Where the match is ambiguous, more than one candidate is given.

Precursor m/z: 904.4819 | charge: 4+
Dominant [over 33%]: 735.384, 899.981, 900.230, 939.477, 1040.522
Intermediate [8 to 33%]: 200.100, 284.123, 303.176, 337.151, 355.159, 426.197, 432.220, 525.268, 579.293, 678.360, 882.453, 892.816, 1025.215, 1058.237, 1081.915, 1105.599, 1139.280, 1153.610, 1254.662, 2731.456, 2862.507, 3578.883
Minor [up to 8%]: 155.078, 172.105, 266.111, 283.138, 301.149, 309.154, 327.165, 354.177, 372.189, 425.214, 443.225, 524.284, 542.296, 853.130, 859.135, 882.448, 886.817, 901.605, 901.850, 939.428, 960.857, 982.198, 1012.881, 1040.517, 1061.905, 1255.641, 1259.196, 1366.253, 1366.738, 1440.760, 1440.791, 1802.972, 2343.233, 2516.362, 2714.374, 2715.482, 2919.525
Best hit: QATAAVENVVDTIVRAVHKGDSVTITGFGVFEQR
Reliability: very high
Elemental formula: C158H256N46O51 | Precursor error: +3.7 ppm | Measured neutral mass: 3613.898 Da
Peak assignments: {"172.11": "a_2", "200.10": "b_2", "283.14": "b_3-H2O", "284.12": "b_3-NH3", "301.15": "b_3", "303.18": "y_2", "354.18": "b_4-H2O", "355.16": "b_4-NH3", "372.19": "b_4", "425.21": "b_5-H2O", "426.20": "b_5-NH3", "432.22": "y_3", "443.23": "b_5", "524.28": "b_6-H2O", "525.27": "b_6-NH3", "542.30": "b_6", "579.29": "y_4", "678.36": "y_5", "735.38": "y_6", "859.14": "b_25 3+", "882.45": "y_7", "892.82": "b_26 3+", "899.98": "precursor-H2O 4+", "900.23": "precursor-NH3 4+", "939.48": "y_8", "960.86": "b_28 3+", "982.20": "y_27 3+", "1012.88": "b_30 3+", "1025.22": "y_28 3+", "1040.52": "y_9", "1058.24": "y_29 3+", "1061.91": "b_31 3+", "1081.92": "y_30 3+", "1105.60": "y_31 3+", "1139.28": "y_32 3+", "1153.61": "y_10", "1254.66": "y_11", "1259.20": "y_23 2+", "1366.25": "y_25 2+", "1440.76": "y_13", "2343.23": "b_23-H2O", "2715.48": "b_27-H2O", "2731.46": "y_25", "2862.51": "b_28-H2O", "2919.53": "b_29-H2O"}

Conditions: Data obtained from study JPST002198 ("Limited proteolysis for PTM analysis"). Protease used: trypsin. Spectra from TripleTOF 5600.